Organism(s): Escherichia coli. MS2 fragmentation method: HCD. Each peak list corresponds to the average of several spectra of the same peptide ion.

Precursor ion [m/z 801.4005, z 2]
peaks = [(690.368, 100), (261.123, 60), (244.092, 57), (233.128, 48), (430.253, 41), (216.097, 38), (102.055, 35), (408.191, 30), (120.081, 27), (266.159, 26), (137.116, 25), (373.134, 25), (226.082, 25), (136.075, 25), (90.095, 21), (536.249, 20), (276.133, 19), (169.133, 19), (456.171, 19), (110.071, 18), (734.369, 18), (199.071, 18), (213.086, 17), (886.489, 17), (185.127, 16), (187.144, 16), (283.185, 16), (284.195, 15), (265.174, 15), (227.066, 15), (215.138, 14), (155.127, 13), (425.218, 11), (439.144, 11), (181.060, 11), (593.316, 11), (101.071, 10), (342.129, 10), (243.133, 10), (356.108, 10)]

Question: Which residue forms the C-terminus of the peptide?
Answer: K (lysine).

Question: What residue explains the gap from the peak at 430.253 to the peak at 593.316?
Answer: The gap amounts to 163.063; the matching residue is tyrosine (Y) at residue mass 163.063.

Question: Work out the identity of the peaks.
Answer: 101.071 is immonium Q | 102.055 is immonium E | 120.081 is immonium F | 136.075 is immonium Y | 137.116 is y1-H2O | 155.127 is y1 | 187.144 is int. TL-CO | 215.138 is int. TL | 216.097 is a2 | 226.082 is b2-H2O | 227.066 is b2-NH3 | 233.128 is int. PY-CO | 243.133 is int. LE | 244.092 is b2 | 261.123 is int. PY | 265.174 is y2-H2O | 266.159 is y2-NH3 | 276.133 is int. FQ | 283.185 is y2 | 356.108 is b3-NH3 | 373.134 is b3 | 408.191 is int. PYF | 430.253 is y3 | 456.171 is b4-H2O | 536.249 is int. PYFQ | 593.316 is y4 | 690.368 is y5 | 886.489 is y7

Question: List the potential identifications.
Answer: NEETLEPVPYFQK(+8.01)
Posterior probability: 0.99

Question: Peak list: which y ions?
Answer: y1, y2, y3, y4, y5 and y7.

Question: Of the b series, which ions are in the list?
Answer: b2 and b3.